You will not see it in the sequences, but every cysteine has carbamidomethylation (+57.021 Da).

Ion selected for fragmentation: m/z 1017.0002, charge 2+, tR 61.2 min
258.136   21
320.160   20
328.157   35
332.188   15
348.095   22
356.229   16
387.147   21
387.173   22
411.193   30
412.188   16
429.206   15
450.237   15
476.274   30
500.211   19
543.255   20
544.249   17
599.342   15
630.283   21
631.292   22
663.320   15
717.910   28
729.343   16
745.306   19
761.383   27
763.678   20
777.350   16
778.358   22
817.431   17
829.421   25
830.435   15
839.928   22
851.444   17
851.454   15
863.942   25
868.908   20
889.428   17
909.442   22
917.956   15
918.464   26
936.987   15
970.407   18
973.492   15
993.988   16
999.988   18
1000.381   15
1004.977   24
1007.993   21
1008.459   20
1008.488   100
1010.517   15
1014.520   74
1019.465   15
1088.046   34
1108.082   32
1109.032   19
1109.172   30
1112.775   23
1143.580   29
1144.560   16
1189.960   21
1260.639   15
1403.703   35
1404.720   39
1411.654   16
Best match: AQQTNSFLEYDLFSLEK - 0.99
Mods: none
Molecular formula: C92H137N21O31
Monoisotopic mass: 2031.9789 Da
Precursor error: +3.4 ppm
Backbone bonds with an ion: 8 of 16
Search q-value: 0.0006
Protein's organism: Candidatus Lokiarchaeum
Order taken from the database: A1-Q3, L8-E9, D11-F13, S14-K17
Annotation: 476.274 y4 | 851.454 y7 | 1014.520 y8 | 1403.703 y11 | 328.157 b3 | 429.206 b4 | 543.255 b5 | 630.283 b6 | 777.350 b7 | 1019.465 b9 | 411.193 b4-H2O | 412.188 b4-NH3 | 1007.993 precursor-H2O^2 | 1008.488 precursor-NH3^2

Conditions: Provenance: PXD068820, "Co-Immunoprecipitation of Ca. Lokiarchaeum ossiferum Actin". The analysed material came from Candidatus Lokiarchaeum ossiferum. Conditions of this sample: material: formaldehyde-crosslinked cell lysate; treatment: IgG beads (control); extract: immunoprecipitation, on-bead digest. Digestion was done with trypsin. Mass spectrometer used: timsTOF HT.